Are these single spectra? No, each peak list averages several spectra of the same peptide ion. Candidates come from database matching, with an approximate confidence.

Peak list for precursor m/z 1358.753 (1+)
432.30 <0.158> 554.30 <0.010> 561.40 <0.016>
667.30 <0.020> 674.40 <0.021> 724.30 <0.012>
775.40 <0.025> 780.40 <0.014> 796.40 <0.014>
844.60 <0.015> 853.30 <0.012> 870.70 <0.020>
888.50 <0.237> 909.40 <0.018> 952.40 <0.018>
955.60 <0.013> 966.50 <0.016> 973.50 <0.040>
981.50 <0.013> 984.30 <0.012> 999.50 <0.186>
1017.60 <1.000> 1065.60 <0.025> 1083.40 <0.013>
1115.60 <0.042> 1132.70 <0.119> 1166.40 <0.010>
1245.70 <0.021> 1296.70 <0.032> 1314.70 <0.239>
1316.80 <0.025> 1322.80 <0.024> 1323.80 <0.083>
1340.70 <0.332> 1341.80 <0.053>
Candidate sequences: {"LLDELTLEGVTR": "99%"}
PTMs: none
Theoretical neutral mass: 1357.7453 Da
Explained intensity: 74%
Source protein: NAD-dependent protein deacetylase sirtuin-2 (Sirt2, Q5RJQ4)
Stretches of unproven order: L7-E8, G9-R12
Peaks accounted for:
y4	432.30
y6	674.40
y7	775.40
y8	888.50
y9	1017.60
y10	1132.70
y11	1245.70
y9-H2O	999.50
b6-H2O	667.30
b10-H2O	1065.60
precursor-H2O	1340.70

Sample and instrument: Taxonomy: Rattus norvegicus. Fragment ions were generated by CID. Expect fragment mass errors of up to 0.5 m/z.